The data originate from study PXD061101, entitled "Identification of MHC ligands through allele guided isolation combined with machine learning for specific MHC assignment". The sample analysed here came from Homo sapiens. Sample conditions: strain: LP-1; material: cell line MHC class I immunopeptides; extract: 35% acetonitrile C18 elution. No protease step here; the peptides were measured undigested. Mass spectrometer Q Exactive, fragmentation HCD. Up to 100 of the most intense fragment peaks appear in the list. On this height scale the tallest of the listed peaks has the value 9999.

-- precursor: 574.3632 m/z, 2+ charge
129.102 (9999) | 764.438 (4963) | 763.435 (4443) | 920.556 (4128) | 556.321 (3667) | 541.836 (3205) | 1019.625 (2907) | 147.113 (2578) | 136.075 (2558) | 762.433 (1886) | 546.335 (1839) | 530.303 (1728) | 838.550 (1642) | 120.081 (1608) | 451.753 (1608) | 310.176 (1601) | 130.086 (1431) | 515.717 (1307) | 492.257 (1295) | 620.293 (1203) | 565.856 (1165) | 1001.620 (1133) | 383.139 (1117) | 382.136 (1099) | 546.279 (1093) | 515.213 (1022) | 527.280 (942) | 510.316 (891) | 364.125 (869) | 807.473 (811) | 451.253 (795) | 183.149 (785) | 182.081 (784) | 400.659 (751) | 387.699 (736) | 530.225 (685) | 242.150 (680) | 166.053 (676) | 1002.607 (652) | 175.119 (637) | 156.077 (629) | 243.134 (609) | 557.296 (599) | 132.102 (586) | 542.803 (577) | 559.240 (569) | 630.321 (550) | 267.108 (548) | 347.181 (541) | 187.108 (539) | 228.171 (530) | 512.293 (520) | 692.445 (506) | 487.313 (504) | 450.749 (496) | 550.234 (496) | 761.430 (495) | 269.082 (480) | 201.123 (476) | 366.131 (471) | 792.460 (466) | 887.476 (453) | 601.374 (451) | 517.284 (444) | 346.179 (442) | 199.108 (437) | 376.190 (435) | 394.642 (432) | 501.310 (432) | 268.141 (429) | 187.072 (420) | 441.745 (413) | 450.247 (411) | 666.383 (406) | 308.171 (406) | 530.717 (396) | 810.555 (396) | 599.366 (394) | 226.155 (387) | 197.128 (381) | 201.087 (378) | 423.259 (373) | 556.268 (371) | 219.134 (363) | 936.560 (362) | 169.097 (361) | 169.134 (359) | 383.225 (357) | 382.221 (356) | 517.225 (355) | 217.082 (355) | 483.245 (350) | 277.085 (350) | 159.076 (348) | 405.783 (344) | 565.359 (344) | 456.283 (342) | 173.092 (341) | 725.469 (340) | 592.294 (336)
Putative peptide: KVIDRILYK
Est. probability: 0.99
Modified residues: none
Formula: C54H94N14O13
Calculated mass: 1146.7125 Da
Precursor error: -0.6 ppm
Explained intensity: 34%
Cleavages seen: 7 of 8
Species: Homo sapiens
Observed mass: 1146.712 Da
Residues the ladder does not order: R5-I6
Interpreted peaks: 129.102 [y1-H2O]; 130.086 [y1-NH3]; 136.075 [Y immonium]; 147.113 [y1]; 228.171 [b2]; 310.176 [y2]; 423.259 [y3]; 456.283 [b4]; 501.310 [b8^2+]; 510.316 [y8^2+]; 565.359 [p-H2O^2+]; 692.445 [y5]; 725.469 [b6]; 807.473 [y6]; 810.555 [a7]; 838.550 [b7]; 920.556 [y7]; 1001.620 [b8]; 1002.607 [y8-NH3]; 1019.625 [y8]